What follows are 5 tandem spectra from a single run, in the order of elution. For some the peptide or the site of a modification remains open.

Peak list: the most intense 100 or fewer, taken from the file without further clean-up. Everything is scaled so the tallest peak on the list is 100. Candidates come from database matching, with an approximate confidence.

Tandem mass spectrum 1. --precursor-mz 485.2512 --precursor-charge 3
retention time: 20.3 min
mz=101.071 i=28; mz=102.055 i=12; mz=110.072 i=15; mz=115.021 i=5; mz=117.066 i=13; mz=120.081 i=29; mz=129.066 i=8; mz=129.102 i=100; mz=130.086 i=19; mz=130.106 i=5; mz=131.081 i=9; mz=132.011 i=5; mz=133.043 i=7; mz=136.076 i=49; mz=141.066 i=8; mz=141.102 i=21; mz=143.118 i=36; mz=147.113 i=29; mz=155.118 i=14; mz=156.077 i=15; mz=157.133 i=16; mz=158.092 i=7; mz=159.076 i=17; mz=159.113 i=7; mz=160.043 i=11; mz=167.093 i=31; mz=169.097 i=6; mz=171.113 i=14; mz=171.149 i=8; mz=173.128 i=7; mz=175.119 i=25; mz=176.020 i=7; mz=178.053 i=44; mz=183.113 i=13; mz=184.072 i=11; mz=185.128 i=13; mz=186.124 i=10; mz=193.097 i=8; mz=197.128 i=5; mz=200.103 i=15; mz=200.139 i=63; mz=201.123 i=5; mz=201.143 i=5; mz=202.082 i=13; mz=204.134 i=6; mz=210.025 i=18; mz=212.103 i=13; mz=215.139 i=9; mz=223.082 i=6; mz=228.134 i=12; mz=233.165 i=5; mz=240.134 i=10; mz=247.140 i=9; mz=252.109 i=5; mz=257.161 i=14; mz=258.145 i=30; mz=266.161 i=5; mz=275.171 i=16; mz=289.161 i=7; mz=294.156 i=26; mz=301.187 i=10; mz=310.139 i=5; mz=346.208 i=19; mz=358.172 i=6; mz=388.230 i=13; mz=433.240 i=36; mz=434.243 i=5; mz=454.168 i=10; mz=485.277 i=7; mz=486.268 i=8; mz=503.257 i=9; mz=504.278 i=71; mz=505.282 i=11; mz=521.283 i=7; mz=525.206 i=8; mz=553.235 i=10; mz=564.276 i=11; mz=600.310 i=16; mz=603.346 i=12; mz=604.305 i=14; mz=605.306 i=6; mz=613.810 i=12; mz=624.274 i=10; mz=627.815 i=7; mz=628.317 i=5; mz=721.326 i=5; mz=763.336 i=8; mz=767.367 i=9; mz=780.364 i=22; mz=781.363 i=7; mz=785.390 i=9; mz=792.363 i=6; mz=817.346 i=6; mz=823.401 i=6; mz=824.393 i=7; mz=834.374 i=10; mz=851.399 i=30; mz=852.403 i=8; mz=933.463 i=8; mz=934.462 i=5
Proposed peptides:
  NIVH(cam)GSDAVASAQK	70%
Neutral mass: 1452.732 Da
Peak identities: 129.102 = y1-H2O, 504.278 = y5, 200.139 = a2, 433.240 = y4, 258.145 = y2-NH3, 851.399 = b8, 147.113 = y1, 101.071 = Imm-Q, 780.364 = b7, 130.086 = y1-NH3, 346.208 = y3, 275.171 = y2, 110.072 = Imm-H, 257.161 = y2-H2O, 228.134 = b2, 603.346 = y6, 613.810 = y12^2, 564.276 = y11^2, 505.282 = y5 isotope, 834.374 = b8-NH3, 454.168 = int(H(cam)GSD), 933.463 = y10, 763.336 = b7-NH3, 852.403 = b8 isotope, 521.283 = b4, 781.363 = b7 isotope, 823.401 = a8, 358.172 = int(ASAQ), 130.106 = y1-H2O isotope, 201.143 = a2 isotope, 434.243 = y4 isotope, 934.462 = y10 isotope

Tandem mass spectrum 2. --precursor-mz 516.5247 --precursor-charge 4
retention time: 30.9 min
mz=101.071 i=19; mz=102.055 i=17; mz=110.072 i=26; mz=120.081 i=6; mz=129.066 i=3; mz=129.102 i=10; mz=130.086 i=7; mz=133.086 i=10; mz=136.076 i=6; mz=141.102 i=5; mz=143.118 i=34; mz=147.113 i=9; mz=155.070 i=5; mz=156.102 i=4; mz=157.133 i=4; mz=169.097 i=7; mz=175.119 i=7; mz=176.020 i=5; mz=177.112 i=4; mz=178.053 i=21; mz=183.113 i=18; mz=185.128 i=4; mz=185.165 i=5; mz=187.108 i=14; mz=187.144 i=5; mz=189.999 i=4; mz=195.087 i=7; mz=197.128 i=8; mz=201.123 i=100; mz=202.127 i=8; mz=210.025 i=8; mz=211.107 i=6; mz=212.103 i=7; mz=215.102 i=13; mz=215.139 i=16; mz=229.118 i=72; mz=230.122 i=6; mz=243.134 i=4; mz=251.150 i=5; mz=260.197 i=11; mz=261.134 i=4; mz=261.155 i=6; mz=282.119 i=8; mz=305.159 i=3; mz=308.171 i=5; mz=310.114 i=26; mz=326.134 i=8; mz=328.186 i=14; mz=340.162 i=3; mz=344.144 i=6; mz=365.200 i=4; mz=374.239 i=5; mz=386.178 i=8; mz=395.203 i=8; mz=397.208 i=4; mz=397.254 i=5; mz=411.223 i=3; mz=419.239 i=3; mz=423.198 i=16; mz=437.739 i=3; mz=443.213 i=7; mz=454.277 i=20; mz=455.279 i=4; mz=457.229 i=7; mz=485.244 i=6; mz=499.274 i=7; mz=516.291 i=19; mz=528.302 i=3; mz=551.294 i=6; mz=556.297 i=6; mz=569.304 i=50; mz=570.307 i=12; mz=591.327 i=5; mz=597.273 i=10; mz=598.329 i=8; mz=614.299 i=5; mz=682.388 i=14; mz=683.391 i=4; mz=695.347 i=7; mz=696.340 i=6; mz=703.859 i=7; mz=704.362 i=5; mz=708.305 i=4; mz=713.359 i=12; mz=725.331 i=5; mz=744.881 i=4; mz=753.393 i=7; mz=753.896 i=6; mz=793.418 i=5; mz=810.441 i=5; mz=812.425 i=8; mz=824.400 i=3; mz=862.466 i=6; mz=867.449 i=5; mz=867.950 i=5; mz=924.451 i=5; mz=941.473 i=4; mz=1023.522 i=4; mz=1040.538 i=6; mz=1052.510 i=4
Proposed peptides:
  VEVDLVNRDPNQLN(deam)GHLK as its M+2 isotope	90%
Molecular formula: C88H145N27O30
Monoisotopic mass: 2060.0651 Da
Neutral mass: 2062.070 Da (M+2 peak)
Residues whose order the peaks leave open: V1-E2, N7-D9, P10-N11
Peak identities: 201.123 = a2, 229.118 = b2, 569.304 = y5, 310.114 = int(N(deam)GH), 110.072 = Imm-H, 454.277 = y4, 101.071 = Imm-Q, 102.055 = Imm-E, 423.198 = int(LN(deam)GH), 682.388 = y6, 328.186 = b3, 187.108 = int(VD-CO), 215.102 = int(VD), 570.307 = y5 isotope, 260.197 = y2, 129.102 = y1-H2O, 147.113 = y1, 202.127 = a2 isotope, 326.134 = int(EVD-H2O), 386.178 = int(NRD), 753.393 = y13^2, 703.859 = y12^2, 443.213 = b4, 130.086 = y1-NH3, 212.103 = int(PN), 457.229 = int(EVDL), 195.087 = int(GH), 695.347 = y12-NH3^2, 556.297 = b5, 211.107 = b2-H2O, 1040.538 = b9, 485.244 = int(VNRD), 753.896 = y13^2 isotope, 230.122 = b2 isotope, 344.144 = int(EVD), 867.449 = y15^2, 251.150 = int(HL), 308.171 = int(GHL), 397.254 = y3, 793.418 = y7-NH3, 810.441 = y7, 704.362 = y12^2 isotope, 867.950 = y15^2 isotope, 744.881 = y13-NH3^2, 683.391 = y6 isotope, 455.279 = y4 isotope, 824.400 = b15-NH3^2, 528.302 = a5, 340.162 = int(PNQ)

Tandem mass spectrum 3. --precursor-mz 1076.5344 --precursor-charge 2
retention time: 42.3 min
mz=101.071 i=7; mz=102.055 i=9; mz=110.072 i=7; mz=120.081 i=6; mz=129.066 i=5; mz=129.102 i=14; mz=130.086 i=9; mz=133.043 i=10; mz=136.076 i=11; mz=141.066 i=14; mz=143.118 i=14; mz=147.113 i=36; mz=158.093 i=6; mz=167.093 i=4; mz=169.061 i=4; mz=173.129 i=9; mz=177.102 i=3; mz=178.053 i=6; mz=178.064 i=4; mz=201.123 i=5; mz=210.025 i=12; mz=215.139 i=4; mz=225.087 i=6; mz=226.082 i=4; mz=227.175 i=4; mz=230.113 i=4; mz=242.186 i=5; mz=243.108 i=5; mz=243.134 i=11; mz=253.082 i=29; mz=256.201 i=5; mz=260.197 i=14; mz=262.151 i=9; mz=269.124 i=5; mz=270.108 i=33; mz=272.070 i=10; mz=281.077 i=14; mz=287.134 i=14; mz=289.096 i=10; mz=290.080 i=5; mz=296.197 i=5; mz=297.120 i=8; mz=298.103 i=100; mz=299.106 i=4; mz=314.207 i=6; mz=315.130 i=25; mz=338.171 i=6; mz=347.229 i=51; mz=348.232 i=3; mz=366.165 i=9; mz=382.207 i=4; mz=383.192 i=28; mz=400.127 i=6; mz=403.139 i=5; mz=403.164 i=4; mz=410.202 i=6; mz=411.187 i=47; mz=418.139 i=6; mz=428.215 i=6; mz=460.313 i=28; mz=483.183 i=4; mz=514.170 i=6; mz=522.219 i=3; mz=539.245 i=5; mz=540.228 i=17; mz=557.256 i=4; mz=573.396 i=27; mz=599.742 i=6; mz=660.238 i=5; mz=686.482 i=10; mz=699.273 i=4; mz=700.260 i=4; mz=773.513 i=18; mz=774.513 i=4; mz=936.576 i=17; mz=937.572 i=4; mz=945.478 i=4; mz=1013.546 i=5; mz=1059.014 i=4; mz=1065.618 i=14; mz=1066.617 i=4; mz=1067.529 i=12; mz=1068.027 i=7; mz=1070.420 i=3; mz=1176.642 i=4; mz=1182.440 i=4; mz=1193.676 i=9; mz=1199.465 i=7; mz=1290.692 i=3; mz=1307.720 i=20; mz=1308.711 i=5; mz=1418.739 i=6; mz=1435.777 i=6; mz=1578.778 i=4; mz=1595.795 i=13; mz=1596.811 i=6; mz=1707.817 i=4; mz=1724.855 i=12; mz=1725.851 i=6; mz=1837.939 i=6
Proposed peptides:
  QE(cam)IEC(cam)QNQEYSLLLSIK	75%
Neutral mass: 2151.054 Da
Peak identities: 298.103 = b2-NH3, 347.229 = y3, 411.187 = b3-NH3, 147.113 = y1, 460.313 = y4, 573.396 = y5, 315.130 = b2, 1307.720 = y11, 773.513 = y7, 936.576 = y8, 540.228 = b4-NH3, 287.134 = a2, 1065.618 = y9, 129.102 = y1-H2O, 260.197 = y2, 1595.795 = y13, 1067.529 = p-H2O^2, 1724.855 = y14, 243.134 = int(IE), 136.076 = Imm-Y, 133.043 = Imm-C(cam), 289.096 = int(C(cam)Q), 272.070 = int(EC(cam)-H2O), 686.482 = y6, 1193.676 = y10, 130.086 = y1-NH3, 173.129 = int(SL-CO), 102.055 = Imm-E, 297.120 = b2-H2O, 1199.465 = b9-NH3, 1068.027 = p-H2O^2 isotope, 101.071 = a1, 428.215 = b3, 410.202 = b3-H2O, 1435.777 = y12, 1596.811 = y13 isotope, 400.127 = int(EC(cam)Q-H2O), 314.207 = int(SLL), 1725.851 = y14 isotope, 418.139 = int(EC(cam)Q), 1837.939 = y15, 1418.739 = y12-NH3, 290.080 = int(EC(cam)), 243.108 = int(QN), 539.245 = b4-H2O, 296.197 = int(SLL-H2O), 201.123 = int(SL), 242.186 = y2-H2O, 403.139 = int(C(cam)QN), 1176.642 = y10-NH3, 403.164 = int(IEC(cam)), 1066.617 = y9 isotope, 227.175 = int(LL), 774.513 = y7 isotope, 557.256 = b4, 1578.778 = y13-NH3, 937.572 = y8 isotope, 215.139 = int(IE-CO), 299.106 = b2-NH3 isotope, 700.260 = b5-NH3, 1707.817 = y14-NH3, 699.273 = b5-H2O, 348.232 = y3 isotope, 1070.420 = b8-NH3, 1290.692 = y11-NH3

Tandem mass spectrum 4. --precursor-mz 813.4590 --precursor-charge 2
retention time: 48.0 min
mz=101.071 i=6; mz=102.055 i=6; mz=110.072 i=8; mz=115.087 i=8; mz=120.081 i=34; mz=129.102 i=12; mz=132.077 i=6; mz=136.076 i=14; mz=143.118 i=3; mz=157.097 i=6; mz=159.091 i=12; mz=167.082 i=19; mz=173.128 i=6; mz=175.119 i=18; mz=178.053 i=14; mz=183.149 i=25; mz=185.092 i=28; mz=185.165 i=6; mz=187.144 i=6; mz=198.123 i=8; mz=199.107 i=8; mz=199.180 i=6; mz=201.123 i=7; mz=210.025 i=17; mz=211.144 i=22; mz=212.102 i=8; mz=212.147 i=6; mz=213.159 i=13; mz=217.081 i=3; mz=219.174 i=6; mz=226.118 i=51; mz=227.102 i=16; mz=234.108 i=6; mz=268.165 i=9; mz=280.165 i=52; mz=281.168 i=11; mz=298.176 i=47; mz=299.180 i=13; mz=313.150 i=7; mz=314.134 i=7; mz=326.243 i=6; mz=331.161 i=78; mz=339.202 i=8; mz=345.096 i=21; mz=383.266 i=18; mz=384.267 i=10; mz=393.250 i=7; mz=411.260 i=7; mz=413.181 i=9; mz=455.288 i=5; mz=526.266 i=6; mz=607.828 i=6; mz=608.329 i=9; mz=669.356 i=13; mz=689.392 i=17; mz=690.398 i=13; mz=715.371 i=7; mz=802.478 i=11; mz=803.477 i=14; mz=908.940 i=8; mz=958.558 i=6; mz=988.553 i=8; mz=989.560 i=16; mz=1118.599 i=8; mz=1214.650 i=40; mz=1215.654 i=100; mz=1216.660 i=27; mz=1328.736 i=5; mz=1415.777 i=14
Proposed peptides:
  IPSLPEWLSGSIVAR as its M+1 isotope	99%
Molecular formula: C75H121N19O21
Monoisotopic mass: 1623.8984 Da
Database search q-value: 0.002
Neutral mass: 1624.903 Da (M+1 peak)
Residues whose order the peaks leave open: I1-P2, P5-E6, S9-A14
Peak identities: 1215.654 = y11 isotope, 280.165 = b3-H2O, 298.176 = b3, 1214.650 = y11, 1216.660 = y11 2nd isotope, 183.149 = a2, 211.144 = b2, 383.266 = a4, 175.119 = y1, 689.392 = y7, 989.560 = y9 isotope, 803.477 = y8 isotope, 299.180 = b3 isotope, 690.398 = y7 isotope, 159.091 = Imm-W, 802.478 = y8, 281.168 = b3-H2O isotope, 384.267 = a4 isotope, 608.329 = y11^2 isotope, 413.181 = int(PEW), 988.553 = y9, 411.260 = b4, 393.250 = b4-H2O, 607.828 = y11^2, 102.055 = Imm-E, 526.266 = int(LPEW), 212.147 = b2 isotope

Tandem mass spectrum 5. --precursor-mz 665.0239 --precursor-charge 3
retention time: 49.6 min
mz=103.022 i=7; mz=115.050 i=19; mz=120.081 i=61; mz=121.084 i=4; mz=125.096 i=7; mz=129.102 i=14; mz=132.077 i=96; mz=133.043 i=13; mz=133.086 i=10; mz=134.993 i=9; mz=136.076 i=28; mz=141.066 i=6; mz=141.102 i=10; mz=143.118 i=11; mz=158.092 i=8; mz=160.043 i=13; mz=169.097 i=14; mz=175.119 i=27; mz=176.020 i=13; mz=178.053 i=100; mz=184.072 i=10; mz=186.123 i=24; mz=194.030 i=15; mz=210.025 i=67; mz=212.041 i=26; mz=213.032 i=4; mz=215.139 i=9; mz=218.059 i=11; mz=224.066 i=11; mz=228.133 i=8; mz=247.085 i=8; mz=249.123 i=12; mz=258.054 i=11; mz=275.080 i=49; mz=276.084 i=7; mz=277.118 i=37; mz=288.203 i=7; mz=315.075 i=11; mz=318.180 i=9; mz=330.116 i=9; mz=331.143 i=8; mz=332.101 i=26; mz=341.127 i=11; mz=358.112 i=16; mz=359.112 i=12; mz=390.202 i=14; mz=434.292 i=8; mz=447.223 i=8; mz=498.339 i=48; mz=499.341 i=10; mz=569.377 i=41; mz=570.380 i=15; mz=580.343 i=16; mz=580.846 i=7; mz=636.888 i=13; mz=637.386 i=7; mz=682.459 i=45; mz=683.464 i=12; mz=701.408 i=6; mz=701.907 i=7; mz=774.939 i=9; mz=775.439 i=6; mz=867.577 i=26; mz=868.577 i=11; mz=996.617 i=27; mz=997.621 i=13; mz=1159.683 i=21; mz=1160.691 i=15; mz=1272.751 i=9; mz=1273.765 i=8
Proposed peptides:
  NC(cam)GLFELYEK(cam)LAPIIR	90%
Molecular formula: C91H145N23O25S
Monoisotopic mass: 1992.0503 Da
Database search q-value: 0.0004
Neutral mass: 1992.050 Da
Residues whose order the peaks leave open: N1-C2, P13-I14
Peak identities: 120.081 = Imm-F, 275.080 = b2, 498.339 = y4, 682.459 = y6, 569.377 = y5, 277.118 = int(FE), 136.076 = Imm-Y, 175.119 = y1, 996.617 = y8, 332.101 = b3, 867.577 = y7, 1159.683 = y9, 580.343 = y9^2, 570.380 = y5 isotope, 1160.691 = y9 isotope, 390.202 = int(LFE), 169.097 = int(AP), 133.043 = Imm-C(cam), 636.888 = y10^2, 997.621 = y8 isotope, 249.123 = int(FE-CO), 683.464 = y6 isotope, 218.059 = int(C(cam)G), 315.075 = b3-NH3, 258.054 = b2-NH3, 868.577 = y7 isotope, 141.102 = int(AP-CO), 499.341 = y4 isotope, 318.180 = int(GLF), 774.939 = y12^2, 434.292 = y7^2, 331.143 = int(C(cam)GL), 447.223 = int(GLFE), 247.085 = a2, 158.092 = y1-NH3, 288.203 = y2, 701.907 = y11^2 isotope, 637.386 = y10^2 isotope, 580.846 = y9^2 isotope, 276.084 = b2 isotope, 775.439 = y12^2 isotope, 701.408 = y11^2, 121.084 = Imm-F isotope

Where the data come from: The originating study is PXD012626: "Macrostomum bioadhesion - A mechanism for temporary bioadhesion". In terms of species, the sample is from Macrostomum lignano. Recorded for this sample: strain: DV1; material: adhesive footprints. Proteins were cut into peptides with trypsin. Which instrument and fragmentation? Q Exactive and HCD.